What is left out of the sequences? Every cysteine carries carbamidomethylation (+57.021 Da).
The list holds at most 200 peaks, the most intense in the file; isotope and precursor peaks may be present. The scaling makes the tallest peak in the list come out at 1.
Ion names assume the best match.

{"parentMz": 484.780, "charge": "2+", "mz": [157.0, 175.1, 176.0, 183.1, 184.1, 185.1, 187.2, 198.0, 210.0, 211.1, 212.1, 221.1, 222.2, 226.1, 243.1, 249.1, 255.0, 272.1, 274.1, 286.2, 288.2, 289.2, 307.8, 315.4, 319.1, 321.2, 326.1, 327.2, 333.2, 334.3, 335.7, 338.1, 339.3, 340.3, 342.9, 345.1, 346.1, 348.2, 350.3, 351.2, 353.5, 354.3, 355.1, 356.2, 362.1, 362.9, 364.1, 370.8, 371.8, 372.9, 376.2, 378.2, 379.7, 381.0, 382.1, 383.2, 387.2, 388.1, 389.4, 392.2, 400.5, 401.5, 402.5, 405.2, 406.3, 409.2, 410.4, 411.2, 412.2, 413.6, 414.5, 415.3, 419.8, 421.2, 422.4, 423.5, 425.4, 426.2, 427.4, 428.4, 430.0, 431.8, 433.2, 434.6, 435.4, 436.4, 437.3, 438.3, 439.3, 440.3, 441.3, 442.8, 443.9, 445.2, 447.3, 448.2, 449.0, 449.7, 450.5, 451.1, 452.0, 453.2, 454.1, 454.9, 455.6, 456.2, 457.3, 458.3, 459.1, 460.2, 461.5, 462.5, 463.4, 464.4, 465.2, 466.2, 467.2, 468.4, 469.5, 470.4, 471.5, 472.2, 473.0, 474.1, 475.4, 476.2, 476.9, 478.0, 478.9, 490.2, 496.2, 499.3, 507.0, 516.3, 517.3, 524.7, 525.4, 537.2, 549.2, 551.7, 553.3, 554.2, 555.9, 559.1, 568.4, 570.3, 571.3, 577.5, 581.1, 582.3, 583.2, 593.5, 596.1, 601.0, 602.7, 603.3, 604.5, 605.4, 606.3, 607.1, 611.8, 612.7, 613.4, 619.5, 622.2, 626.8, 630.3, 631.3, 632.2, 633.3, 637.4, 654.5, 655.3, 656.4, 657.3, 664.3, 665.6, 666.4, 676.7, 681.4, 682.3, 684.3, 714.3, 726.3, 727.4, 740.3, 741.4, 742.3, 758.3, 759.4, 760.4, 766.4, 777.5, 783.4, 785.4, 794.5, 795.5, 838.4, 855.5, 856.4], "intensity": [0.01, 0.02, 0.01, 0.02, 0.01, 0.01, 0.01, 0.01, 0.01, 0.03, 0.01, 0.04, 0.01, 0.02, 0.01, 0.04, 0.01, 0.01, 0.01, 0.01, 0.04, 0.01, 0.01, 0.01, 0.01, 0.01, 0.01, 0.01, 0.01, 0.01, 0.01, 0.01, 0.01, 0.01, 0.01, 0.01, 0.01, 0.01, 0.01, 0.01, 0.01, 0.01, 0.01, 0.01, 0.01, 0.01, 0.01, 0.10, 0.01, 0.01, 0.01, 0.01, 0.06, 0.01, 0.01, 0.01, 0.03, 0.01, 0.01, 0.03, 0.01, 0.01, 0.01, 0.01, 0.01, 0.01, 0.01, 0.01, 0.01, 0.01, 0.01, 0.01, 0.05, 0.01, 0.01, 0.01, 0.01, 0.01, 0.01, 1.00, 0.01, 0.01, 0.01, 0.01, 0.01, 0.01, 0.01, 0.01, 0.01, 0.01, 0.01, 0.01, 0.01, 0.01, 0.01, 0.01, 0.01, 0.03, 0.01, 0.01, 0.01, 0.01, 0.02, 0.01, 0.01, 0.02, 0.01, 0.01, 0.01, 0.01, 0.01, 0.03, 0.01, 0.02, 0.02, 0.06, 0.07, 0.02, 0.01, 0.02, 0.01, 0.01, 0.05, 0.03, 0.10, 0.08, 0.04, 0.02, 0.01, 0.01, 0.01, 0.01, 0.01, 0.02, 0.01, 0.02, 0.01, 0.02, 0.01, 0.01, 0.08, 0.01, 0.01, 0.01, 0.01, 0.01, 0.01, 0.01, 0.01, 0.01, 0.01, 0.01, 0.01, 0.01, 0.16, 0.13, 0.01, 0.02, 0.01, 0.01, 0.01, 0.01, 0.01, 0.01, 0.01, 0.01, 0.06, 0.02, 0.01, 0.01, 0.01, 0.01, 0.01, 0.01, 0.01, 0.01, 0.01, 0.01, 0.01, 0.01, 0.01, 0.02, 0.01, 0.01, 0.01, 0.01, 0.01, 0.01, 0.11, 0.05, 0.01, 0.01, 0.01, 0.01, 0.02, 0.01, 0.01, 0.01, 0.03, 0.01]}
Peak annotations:
y1 +R	175.1
y2 +L	288.2
y3 +V	387.2
y4 +E	516.3
y5 +N	630.3
y6 +Q	758.3
y6(2+)	379.7
y7 +P	855.5
y7(2+)	428.4
b2 +LP	211.1
y6-H2O(2+)	370.8
y3+i	388.1
y4+i	517.3
y5+i	631.3
y6+i	759.4
y7+i	856.4
Putative peptide: LPQNEVLR (99%)
Modifications: none
Monoisotopic mass: 967.5451 Da
Share of listed intensity explained: 41%
Bonds covered: 7 of 7
Protein: Non-specific serine/threonine protein kinase (CHLRE_02g088750v5, A0A2K3E138)
Position in protein: 82-89
Organism: Chlamydomonas reinhardtii
Precursor neutral mass: 967.545 Da
Order not shown by the fragments: none

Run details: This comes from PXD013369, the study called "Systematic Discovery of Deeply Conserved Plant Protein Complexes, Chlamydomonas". Taxon: Chlamydomonas reinhardtii. The peptides come from proteins digested with trypsin. Low-resolution MS/MS; allow 0.5 m/z on fragment masses.